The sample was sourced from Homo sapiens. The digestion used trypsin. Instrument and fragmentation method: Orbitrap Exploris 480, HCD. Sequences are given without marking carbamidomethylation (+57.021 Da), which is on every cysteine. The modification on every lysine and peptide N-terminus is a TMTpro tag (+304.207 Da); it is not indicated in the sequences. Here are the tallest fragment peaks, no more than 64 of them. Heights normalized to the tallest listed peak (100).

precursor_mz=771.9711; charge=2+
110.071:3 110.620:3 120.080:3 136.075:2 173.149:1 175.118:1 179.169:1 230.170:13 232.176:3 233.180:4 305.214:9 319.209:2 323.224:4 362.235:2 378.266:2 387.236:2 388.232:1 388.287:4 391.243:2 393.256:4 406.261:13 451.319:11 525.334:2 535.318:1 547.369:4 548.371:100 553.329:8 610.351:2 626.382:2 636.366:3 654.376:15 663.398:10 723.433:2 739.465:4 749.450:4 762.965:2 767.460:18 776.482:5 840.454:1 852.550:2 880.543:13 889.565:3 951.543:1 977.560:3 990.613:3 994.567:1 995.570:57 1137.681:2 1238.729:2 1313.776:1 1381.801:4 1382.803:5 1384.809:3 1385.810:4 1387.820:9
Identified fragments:
451.32	y1
548.37	y2
663.40	y3
776.48	y4
889.57	y5
990.61	y6
1137.68	y7
406.26	b1
553.33	b2
654.38	b3
767.46	b4
880.54	b5
995.57	b6
535.32	b2-H2O
636.37	b3-H2O
749.45	b4-H2O
977.56	b6-H2O
378.27	a1
525.33	a2
626.38	a3
739.47	a4
852.55	a5
762.97	parent-H2O^2+
120.08	F immonium
305.21	whole tag
Top hit: TFTLLDPK, 99%
PTMs: only the fixed ones
Elemental formula: C60[13C]14H121N11[15N]4O19
Error: -2.4 ppm
Matched intensity: 77%
Bond coverage: 7 of 7
Source protein: N-acetylmuramoyl-L-alanine amidase (PGLYRP2, Q96PD5)
Location: 257-264
Taxon: Homo sapiens